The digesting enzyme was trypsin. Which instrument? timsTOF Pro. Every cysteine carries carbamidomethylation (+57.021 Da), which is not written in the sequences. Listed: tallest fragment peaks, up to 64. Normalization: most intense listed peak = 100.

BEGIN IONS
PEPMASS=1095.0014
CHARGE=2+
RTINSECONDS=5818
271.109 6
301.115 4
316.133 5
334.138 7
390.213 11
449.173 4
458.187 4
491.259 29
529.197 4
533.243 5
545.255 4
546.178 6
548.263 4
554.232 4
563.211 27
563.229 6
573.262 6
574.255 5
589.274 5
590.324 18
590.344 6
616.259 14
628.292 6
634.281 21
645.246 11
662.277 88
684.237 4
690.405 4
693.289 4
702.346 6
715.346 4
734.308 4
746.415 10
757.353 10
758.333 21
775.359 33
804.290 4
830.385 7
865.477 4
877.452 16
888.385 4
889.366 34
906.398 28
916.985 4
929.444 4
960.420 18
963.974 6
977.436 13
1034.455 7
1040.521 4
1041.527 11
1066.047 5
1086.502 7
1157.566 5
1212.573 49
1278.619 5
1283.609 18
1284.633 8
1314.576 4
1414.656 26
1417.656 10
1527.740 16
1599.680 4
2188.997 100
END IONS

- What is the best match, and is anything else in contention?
  DFADNVLMAGDYMGVVTGWK, 99%

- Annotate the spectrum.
  2189.00 precursor; 662.28 b6; 1212.57 y11; 889.37 b8-NH3; 775.36 b7; 491.26 y4; 906.40 b8; 563.21 b5; 1414.66 y13; 758.33 b7-NH3; 634.28 a6; 590.32 y5; 1283.61 y12; 960.42 b9-NH3; 1527.74 y14; 877.45 y8; 977.44 b9; 645.25 b6-NH3; 390.21 y3; 746.42 y7; 757.35 b7-H2O; 334.14 b3; 1034.46 b10; 1086.50 precursor-NH3++; 546.18 b5-NH3; 963.97 y18++; 316.13 b3-H2O; 1599.68 b15; 1040.52 y9; 301.12 ADN internal; 888.39 b8-H2O; 449.17 b4